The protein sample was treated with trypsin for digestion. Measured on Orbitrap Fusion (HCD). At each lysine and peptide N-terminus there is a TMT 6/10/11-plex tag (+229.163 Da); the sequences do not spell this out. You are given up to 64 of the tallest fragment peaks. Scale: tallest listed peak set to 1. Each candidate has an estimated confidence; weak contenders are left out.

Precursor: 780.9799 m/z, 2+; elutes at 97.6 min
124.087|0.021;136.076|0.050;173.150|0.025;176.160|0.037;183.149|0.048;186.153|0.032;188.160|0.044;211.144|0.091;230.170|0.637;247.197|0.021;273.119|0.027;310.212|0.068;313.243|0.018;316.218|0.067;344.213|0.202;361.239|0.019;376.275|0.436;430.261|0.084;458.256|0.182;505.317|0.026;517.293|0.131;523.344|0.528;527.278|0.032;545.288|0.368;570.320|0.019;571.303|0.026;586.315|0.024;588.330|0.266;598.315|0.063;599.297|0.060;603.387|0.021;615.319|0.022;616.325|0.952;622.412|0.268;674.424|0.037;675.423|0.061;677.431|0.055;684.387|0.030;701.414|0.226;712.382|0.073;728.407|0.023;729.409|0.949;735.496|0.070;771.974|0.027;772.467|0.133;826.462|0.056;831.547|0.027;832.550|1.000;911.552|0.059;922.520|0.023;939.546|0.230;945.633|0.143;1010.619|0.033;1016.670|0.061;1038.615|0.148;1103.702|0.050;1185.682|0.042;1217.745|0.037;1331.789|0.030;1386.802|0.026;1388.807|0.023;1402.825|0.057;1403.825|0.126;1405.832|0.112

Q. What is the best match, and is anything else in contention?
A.
- NNSALPLVFK	99%

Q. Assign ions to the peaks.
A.
| m/z | ion |
|---|---|
| 183.149 | LP-CO internal |
| 211.144 | LP internal |
| 230.170 | tag ion |
| 273.119 | NSA internal |
| 310.212 | PLV internal |
| 316.218 | a(1) |
| 344.213 | b(1) |
| 376.275 | y(1) |
| 430.261 | a(2) |
| 458.256 | b(2) |
| 517.293 | a(3) |
| 523.344 | y(2) |
| 527.278 | b(3)-H2O |
| 545.288 | b(3) |
| 588.330 | a(4) |
| 598.315 | b(4)-H2O |
| 599.297 | b(4)-NH3 |
| 616.325 | b(4) |
| 622.412 | y(3) |
| 701.414 | a(5) |
| 712.382 | b(5)-NH3 |
| 729.409 | b(5) |
| 735.496 | y(4) |
| 771.974 | parent-H2O 2+ |
| 772.467 | parent-NH3 2+ |
| 826.462 | b(6) |
| 832.550 | y(5) |
| 911.552 | a(7) |
| 922.520 | b(7)-NH3 |
| 939.546 | b(7) |
| 945.633 | y(6) |
| 1010.619 | a(8) |
| 1016.670 | y(7) |
| 1038.615 | b(8) |
| 1103.702 | y(8) |
| 1185.682 | b(9) |
| 1217.745 | y(9) |

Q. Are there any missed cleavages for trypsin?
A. Missed sites: 0.

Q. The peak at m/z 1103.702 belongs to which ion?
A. m/z 1103.702: y(8), the last 8 residues (SALPLVFK), charge 1+.

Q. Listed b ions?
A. b1, b2, b3, b4, b5, b6, b7, b8 and b9.

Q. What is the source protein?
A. LD30122p (Vap33, Q9W4N8), residues 36 to 45 (not unique: other genes encoding it, 1).